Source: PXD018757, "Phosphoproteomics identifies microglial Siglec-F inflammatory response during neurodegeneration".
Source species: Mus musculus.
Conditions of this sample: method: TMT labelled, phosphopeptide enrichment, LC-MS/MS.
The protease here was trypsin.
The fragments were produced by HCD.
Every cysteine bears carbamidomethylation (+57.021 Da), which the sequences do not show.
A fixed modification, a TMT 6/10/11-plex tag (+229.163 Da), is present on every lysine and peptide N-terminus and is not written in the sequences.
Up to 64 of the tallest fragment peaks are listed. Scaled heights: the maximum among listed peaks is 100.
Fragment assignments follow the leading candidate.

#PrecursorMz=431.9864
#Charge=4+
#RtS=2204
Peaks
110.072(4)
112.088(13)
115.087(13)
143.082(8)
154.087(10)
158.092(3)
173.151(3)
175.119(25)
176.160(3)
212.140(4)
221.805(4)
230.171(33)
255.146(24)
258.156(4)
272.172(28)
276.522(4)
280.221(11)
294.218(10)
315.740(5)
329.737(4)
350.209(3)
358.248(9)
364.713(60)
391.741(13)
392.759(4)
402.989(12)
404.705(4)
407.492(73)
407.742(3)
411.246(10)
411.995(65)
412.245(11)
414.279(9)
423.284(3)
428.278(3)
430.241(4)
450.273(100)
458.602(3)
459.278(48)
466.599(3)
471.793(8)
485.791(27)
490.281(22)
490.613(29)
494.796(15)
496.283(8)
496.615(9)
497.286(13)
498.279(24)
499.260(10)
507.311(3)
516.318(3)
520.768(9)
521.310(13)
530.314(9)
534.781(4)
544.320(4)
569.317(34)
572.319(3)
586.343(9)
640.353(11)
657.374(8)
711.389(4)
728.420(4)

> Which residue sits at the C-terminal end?
It is arginine (R).

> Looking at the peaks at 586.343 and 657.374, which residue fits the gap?
Difference 71.031, in line with alanine (A) (residue mass 71.037).

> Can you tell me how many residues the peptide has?
The peptide is 12 residues long.

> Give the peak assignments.
112.09 → imm(R-NH3)
115.09 → AA-CO internal
143.08 → AA internal
158.09 → y_1-NH3
175.12 → y_1
230.17 → whole tag
255.15 → y_2-NH3
258.16 → y_4^2+
272.17 → y_2
294.22 → b_1^2+
329.74 → b_2^2+
358.25 → b_3^2+
364.71 → y_7^2+
392.76 → b_4-H3PO4^2+
407.49 → precursor-H3PO4^4+
407.74 → precursor-H3PO4^4+ isotope
411.25 → y_3-NH3
428.28 → y_3
450.27 → b_5-H3PO4^2+
485.79 → b_6-H3PO4^2+
498.28 → y_4-NH3
499.26 → b_5^2+
520.77 → y_11-H3PO4^2+
521.31 → b_7-H3PO4^2+
534.78 → b_6^2+
569.32 → y_5-NH3
586.34 → y_5
640.35 → y_6-NH3
657.37 → y_6
711.39 → y_7-NH3
728.42 → y_7

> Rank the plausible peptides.
1) KAGS[+79.9663]DAAASRPR 0.99

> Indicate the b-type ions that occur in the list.
b1, b2, b3, b5 and b6.

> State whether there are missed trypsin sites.
1, C-terminal to K1.

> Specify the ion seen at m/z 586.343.
The peak at m/z 586.343 is y_5: the last 5 residues (ASRPR), charge 1+.